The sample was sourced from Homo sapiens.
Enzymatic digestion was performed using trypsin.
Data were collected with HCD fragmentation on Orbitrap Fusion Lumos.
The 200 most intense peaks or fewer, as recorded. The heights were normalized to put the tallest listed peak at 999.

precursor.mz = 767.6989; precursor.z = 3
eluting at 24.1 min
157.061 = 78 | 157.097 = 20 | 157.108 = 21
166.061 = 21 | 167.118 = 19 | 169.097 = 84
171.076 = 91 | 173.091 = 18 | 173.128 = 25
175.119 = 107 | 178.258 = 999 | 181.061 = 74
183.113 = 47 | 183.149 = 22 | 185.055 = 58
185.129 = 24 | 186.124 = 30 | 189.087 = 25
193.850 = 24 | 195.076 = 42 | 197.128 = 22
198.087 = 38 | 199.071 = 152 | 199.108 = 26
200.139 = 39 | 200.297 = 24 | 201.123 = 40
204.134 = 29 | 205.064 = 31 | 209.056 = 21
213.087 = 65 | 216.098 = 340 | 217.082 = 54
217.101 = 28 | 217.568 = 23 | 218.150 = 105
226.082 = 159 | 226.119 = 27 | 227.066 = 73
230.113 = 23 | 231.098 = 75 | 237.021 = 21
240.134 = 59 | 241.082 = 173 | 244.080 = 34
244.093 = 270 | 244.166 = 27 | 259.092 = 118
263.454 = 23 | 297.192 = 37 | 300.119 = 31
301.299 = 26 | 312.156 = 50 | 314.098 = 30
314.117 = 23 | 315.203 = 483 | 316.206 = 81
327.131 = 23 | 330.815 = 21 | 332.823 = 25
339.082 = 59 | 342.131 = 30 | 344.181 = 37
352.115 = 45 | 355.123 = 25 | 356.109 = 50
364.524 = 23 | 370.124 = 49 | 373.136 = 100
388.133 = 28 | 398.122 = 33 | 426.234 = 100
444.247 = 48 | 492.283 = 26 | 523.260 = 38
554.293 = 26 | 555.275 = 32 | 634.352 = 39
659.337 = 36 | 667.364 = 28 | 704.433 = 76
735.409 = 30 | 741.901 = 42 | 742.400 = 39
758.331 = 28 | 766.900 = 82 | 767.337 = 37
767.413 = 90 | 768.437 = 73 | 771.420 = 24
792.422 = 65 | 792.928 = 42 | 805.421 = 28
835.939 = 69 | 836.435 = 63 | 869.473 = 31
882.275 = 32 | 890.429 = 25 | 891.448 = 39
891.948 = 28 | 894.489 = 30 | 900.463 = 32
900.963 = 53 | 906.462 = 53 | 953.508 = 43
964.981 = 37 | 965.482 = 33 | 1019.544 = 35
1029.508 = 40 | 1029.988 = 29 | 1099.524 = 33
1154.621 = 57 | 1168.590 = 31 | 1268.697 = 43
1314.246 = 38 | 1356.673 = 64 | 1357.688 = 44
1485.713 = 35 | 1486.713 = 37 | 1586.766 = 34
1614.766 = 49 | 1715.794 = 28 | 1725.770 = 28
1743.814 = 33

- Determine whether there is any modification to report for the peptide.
  The answer is no.

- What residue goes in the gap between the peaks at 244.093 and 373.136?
  Gap 129.043: glutamate (E), residue mass 129.043.

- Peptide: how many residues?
  20 residues.

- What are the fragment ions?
  200.139 = y2-H2O, 201.123 = y2-NH3, 216.098 = a2, 217.101 = a2 isotope, 218.150 = y2, 226.082 = b2-H2O, 227.066 = b2-NH3, 244.093 = b2, 297.192 = y3-H2O, 315.203 = y3, 316.206 = y3 isotope, 355.123 = b3-H2O, 356.109 = b3-NH3, 370.124 = int. EEE-H2O, 373.136 = b3, 388.133 = int. EEE, 426.234 = y4-H2O, 444.247 = y4, 554.293 = y5-H2O, 555.275 = y5-NH3, 634.352 = y11++, 659.337 = y6, 741.901 = y13++, 742.400 = y13++ isotope, 792.422 = y14++, 792.928 = y14++ isotope, 835.939 = y15++, 836.435 = y15++ isotope, 869.473 = y8, 891.448 = y16-H2O++, 891.948 = y16-H2O++ isotope, 900.463 = y16++, 900.963 = y16++ isotope, 964.981 = y17++, 965.482 = y17++ isotope, 1029.508 = y18++, 1154.621 = y10

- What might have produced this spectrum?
  NEEEESTSQIERPLSQEPAK
Match probability: 0.99
Runners-up: none close